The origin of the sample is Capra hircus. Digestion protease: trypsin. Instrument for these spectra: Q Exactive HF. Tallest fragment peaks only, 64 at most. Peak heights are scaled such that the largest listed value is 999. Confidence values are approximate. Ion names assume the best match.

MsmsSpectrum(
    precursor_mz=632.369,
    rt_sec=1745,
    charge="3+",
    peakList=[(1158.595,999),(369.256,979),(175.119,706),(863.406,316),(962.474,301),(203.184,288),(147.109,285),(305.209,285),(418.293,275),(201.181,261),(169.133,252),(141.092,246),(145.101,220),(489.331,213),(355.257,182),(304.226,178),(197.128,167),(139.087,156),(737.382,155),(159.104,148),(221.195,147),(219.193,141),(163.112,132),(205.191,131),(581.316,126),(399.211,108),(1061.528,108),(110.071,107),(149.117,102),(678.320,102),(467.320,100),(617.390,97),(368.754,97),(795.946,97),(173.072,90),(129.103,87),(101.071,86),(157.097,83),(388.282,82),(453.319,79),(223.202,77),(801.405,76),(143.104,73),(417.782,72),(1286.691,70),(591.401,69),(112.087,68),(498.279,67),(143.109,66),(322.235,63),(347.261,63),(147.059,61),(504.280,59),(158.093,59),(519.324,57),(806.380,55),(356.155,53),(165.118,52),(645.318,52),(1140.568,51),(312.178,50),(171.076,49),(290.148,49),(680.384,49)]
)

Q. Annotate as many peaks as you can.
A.
ion	m/z
y10	1158.595
b1²⁺	369.256
y1	175.119
y7	863.406
y8	962.474
y9	1061.528
y5	678.320
b3²⁺	467.320
imm Q	101.071
b2²⁺	417.782
imm R-NH3	112.087
y4	504.280
y1-NH3	158.093
y6	806.380
y10-H2O	1140.568
y2	290.148

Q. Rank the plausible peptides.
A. (itraq8)-K(itraq8)PVVGQC(pam)TIDR
ID confidence: highly likely